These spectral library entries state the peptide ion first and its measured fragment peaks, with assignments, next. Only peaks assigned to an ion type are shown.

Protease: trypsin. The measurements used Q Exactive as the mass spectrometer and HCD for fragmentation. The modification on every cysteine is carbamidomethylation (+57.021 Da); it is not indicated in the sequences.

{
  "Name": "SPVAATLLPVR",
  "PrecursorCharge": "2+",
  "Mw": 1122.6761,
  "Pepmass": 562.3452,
  "peaks": [[157.097, 32, "a_2"], [169.134, 20, "PV-CO internal"], [171.113, 7, "VA internal"], [175.119, 12, "y_1"], [185.092, 40, "b_2"], [197.128, 18, "PV internal"], [266.149, 14, "b_3-H2O"], [268.165, 9, "PVA internal"], [284.160, 24, "b_3"], [354.213, 19, "y_3-NH3"], [355.196, 14, "b_4"], [371.239, 18, "y_3"], [484.324, 25, "y_4"], [597.411, 16, "y_5"], [698.454, 44, "y_6"], [769.493, 74, "y_7"], [840.530, 100, "y_8"], [939.598, 38, "y_9"]]
}
P(correct): 99%

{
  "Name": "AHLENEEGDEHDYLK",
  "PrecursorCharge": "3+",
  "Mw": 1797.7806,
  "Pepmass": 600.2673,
  "peaks": [[102.055, 31, "Imm-E"], [110.071, 44, "Imm-H"], [129.102, 31, "y_1-H2O"], [130.087, 23, "y_1-NH3"], [136.076, 23, "Imm-Y"], [147.113, 34, "y_1"], [181.109, 31, "a_2"], [209.103, 100, "b_2"], [244.093, 8, "EN internal"], [322.188, 27, "b_3"], [423.258, 10, "y_3"], [451.228, 8, "b_4"], [538.289, 16, "y_4"], [565.268, 8, "b_5"], [675.350, 9, "y_5"], [688.772, 15, "b_12 2+"], [694.316, 15, "b_6"], [804.385, 7, "y_6"], [919.413, 8, "y_7"], [976.444, 27, "y_8"], [1105.472, 7, "y_9"]]
}
P(correct): 99%

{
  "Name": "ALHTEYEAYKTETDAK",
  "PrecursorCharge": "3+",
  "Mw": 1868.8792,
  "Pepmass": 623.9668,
  "peaks": [[110.072, 79, "Imm-H"], [129.102, 100, "y_1-H2O"], [130.086, 16, "y_1-NH3"], [136.076, 33, "Imm-Y"], [147.113, 26, "y_1"], [157.134, 18, "a_2"], [200.138, 8, "y_2-H2O"], [218.150, 71, "y_2"], [231.098, 14, "TE internal"], [239.112, 14, "HT internal"], [304.177, 9, "b_3-H2O"], [322.187, 29, "b_3"], [396.711, 7, "y_7 2+"], [562.596, 15, "y_14 3+"], [664.319, 41, "y_6"], [715.339, 15, "b_6"], [774.852, 13, "y_13 2+"], [792.410, 10, "y_7"], [817.865, 10, "b_14-H2O 2+"], [834.370, 8, "y_14-H2O 2+"], [843.389, 11, "y_14 2+"], [844.377, 15, "b_7"], [915.421, 10, "b_8"], [955.487, 8, "y_8"]]
}
P(correct): 99%

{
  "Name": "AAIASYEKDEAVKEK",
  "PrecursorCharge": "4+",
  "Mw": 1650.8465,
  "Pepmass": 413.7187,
  "peaks": [[102.056, 11, "Imm-E"], [115.087, 82, "a_2"], [129.103, 71, "y_1-H2O"], [130.087, 16, "y_1-NH3"], [136.076, 64, "Imm-Y"], [143.082, 43, "b_2"], [147.113, 23, "y_1"], [157.134, 100, "AI-CO internal"], [185.129, 31, "AI internal"], [223.107, 39, "SY-CO internal"], [251.104, 10, "SY internal"], [258.145, 30, "y_2-H2O"], [276.157, 16, "y_2"], [316.116, 9, "DEA internal"], [404.250, 28, "y_3"], [538.283, 15, "y_9 2+"], [619.816, 30, "y_10 2+"], [663.333, 63, "y_11 2+"], [689.846, 12, "y_12-H2O 2+"], [690.339, 13, "y_12-NH3 2+"], [698.851, 87, "y_12 2+"], [703.399, 16, "y_6"], [800.414, 10, "y_7-H2O"], [818.422, 29, "y_7"], [946.518, 23, "y_8"], [1075.552, 19, "y_9"]]
}
P(correct): 99%

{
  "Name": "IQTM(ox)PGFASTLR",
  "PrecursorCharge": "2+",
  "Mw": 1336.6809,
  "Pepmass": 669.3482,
  "peaks": [[175.119, 4, "y_1"], [225.124, 6, "b_2-NH3"], [230.114, 4, "QT internal"], [242.150, 19, "b_2"], [249.090, 9, "TM(ox) internal"], [325.187, 8, "b_3-H2O"], [343.199, 8, "b_3"], [424.735, 7, "y_8 2+"], [472.221, 3, "b_4-H2O"], [476.284, 4, "y_4"], [498.253, 3, "y_9 2+"], [547.320, 6, "y_5"], [603.802, 5, "y_11-H2O 2+"], [637.350, 14, "precursor-CH4SO 2+"], [694.386, 4, "y_6"], [751.413, 8, "y_7"], [831.440, 4, "y_8-NH3"], [848.462, 100, "y_8"], [931.499, 8, "y_9-CH4SO"], [1032.548, 32, "y_10-CH4SO"], [1096.545, 20, "y_10"]]
}
P(correct): 99%

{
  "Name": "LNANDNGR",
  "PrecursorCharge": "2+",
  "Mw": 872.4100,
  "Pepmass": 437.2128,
  "peaks": [[158.093, 25, "y_1-NH3"], [175.120, 55, "y_1"], [186.087, 13, "NA internal"], [211.109, 26, "b_2-NH3"], [228.135, 45, "b_2"], [232.141, 18, "y_2"], [346.184, 46, "y_3"], [461.212, 31, "y_4"], [558.226, 15, "y_5-NH3"], [575.254, 51, "y_5"], [646.288, 100, "y_6"], [743.303, 39, "y_7-NH3"], [760.339, 59, "y_7"]]
}
P(correct): 99%